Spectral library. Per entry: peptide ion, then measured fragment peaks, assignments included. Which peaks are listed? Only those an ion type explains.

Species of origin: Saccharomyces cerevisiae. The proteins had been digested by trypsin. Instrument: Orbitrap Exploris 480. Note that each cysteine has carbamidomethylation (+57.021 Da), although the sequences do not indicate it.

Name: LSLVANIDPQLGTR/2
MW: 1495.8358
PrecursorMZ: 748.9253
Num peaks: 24
173.130 6 a2
183.115 5 b2-H2O
185.165 4 internal LV-CO
186.087 3 internal AN
201.123 15 b2
213.161 3 internal LV
296.197 29 b3-H2O
299.170 2 internal ANI
300.191 5 internal SLV
314.208 9 b3
333.188 5 y3
371.228 4 internal SLVA
385.282 4 a4
413.276 4 b4
446.270 2 y4
654.359 3 y6-NH3
671.382 100 y6
786.409 25 y7
899.492 14 y8
1013.536 30 y9
1067.549 3 y10-NH3
1084.573 55 y10
1183.636 15 y11
1296.721 3 y12
Certainty: 0.99

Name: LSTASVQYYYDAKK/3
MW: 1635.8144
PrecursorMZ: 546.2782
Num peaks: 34
101.071 51 immonium Q
129.102 69 y1-H2O
130.086 25 y1-NH3
136.076 100 immonium Y
145.097 17 internal TA-CO
147.113 27 y1
155.081 23 internal TA-H2O
159.077 8 internal AS
171.076 14 internal ST-H2O
173.092 22 internal TA
173.129 44 a2
183.113 8 b2-H2O
189.087 17 internal ST
200.140 17 internal AK
201.123 78 b2
242.113 34 internal STA-H2O
260.124 19 internal STA
275.208 14 y2
315.167 11 internal SVQ
346.245 26 y3
350.132 9 internal YDA
442.161 10 internal YYD
461.276 22 y4
530.758 12 y8-H2O++
531.251 16 y8-NH3++
624.334 46 y5
632.815 9 y10++
787.400 58 y6
850.440 10 b8
950.464 83 y7
1061.496 33 y8-NH3
1078.519 54 y8
1177.601 15 y9
1264.618 24 y10
Certainty: 0.99

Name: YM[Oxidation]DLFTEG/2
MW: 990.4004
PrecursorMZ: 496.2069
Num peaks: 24
102.055 100 immonium E
120.081 66 immonium F
136.076 51 immonium Y
187.071 94 y2-H2O
201.124 6 internal DL-CO
203.103 14 internal TE-CO
205.082 8 y2
213.087 6 internal TE-H2O
229.118 5 internal DL
231.096 19 internal TE
249.125 4 internal FT
263.071 19 internal M[Oxidation]D
306.131 4 y3
311.105 21 b2
362.133 6 b3-CH4SO
376.150 18 internal M[Oxidation]DL
426.133 85 b3
487.206 35 precursor-H2O++
511.219 27 a4
523.221 4 internal M[Oxidation]DLF
539.215 41 b4
658.290 5 a5
686.280 10 b5
769.329 6 b6-H2O
Certainty: 0.98

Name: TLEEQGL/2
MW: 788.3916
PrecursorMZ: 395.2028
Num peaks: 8
101.071 16 immonium Q
102.055 32 immonium E
132.102 77 y1
187.144 100 a2
189.124 51 y2
215.139 64 b2
344.180 21 b3
473.227 23 b4
Certainty: 0.95